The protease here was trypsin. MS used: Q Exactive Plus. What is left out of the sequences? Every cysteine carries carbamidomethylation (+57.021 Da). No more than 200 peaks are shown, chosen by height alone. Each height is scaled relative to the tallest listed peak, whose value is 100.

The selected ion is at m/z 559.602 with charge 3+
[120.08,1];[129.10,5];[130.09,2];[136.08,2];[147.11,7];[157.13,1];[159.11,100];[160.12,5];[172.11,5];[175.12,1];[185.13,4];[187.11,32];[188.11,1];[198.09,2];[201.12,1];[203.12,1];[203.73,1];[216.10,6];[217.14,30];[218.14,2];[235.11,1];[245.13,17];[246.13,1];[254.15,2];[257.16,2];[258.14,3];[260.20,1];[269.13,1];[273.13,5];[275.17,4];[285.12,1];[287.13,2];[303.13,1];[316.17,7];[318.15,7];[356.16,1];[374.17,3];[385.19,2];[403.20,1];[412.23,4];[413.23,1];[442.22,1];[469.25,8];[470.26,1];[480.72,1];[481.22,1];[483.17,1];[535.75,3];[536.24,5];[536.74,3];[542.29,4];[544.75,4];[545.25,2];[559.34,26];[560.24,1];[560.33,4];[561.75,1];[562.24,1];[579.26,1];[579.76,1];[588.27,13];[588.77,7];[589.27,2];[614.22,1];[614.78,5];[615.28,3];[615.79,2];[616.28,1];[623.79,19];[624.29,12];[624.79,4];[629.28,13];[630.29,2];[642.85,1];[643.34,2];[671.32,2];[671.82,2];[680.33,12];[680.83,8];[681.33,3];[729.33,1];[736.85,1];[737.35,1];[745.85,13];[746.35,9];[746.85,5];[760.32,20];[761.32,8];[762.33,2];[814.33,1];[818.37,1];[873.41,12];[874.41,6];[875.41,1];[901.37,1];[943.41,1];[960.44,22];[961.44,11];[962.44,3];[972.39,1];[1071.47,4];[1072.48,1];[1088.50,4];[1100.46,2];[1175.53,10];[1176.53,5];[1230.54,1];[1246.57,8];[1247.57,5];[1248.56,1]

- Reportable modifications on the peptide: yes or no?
  Negative.

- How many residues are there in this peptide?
  15 residues.

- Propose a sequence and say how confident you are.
  SVMLASQSLMCGHQK
Assignment confidence: high, 99%

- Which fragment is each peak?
  147.11 [y1]; 275.17 [y2]; 412.23 [y3]; 469.25 [y4]; 629.28 [y5]; 760.32 [y6]; 873.41 [y7]; 960.44 [y8]; 480.72 [y8^2]; 1088.50 [y9]; 544.75 [y9^2]; 1175.53 [y10]; 588.27 [y10^2]; 1246.57 [y11]; 623.79 [y11^2]; 680.33 [y12^2]; 745.85 [y13^2]; 187.11 [b2]; 318.15 [b3]; 129.10 [y1-18]; 130.09 [y1-17]; 257.16 [y2-18]; 258.14 [y2-17]; 943.41 [y8-17]; 1071.47 [y9-17]; 535.75 [y9-18^2]; 536.24 [y9-17^2]; 579.26 [y10-18^2]; 614.78 [y11-18^2]; 671.32 [y12-18^2]; 671.82 [y12-17^2]; 736.85 [y13-18^2]; 413.23 [b4-18]; 159.11 [a2]; 157.13 [int. LA-28]; 185.13 [int. LA]; 198.09 [int. SQ-18]; 201.12 [int. SL]; 216.10 [int. SQ]; 217.14 [int. ML-28]; 245.13 [int. ML]; 269.13 [int. ASQ-18]; 285.12 [int. SQS-18]; 287.13 [int. ASQ]; 303.13 [int. SQS]; 316.17 [int. MLA]; 374.17 [int. ASQS]; 403.20 [int. MLAS]; 483.17 [int. CGHQ]; 160.12 [a2 13C]; 188.11 [b2 13C]; 218.14 [int. ML-28 13C]; 246.13 [int. ML 13C]; 470.26 [y4 13C]; 545.25 [y9^2 13C]; 579.76 [y10-18^2 13C]; 588.77 [y10^2 13C]; 589.27 [y10^2 13C2]; 615.28 [y11-18^2 13C]; 624.29 [y11^2 13C]; 624.79 [y11^2 13C2]; 630.29 [y5 13C]; 680.83 [y12^2 13C]; 681.33 [y12^2 13C2]; 737.35 [y13-18^2 13C]; 746.35 [y13^2 13C]; 746.85 [y13^2 13C2]; 761.32 [y6 13C]; 762.33 [y6 13C2]; 874.41 [y7 13C]; 875.41 [y7 13C2]; 961.44 [y8 13C]; 1072.48 [y9-17 13C]; 1176.53 [y10 13C]; 1247.57 [y11 13C]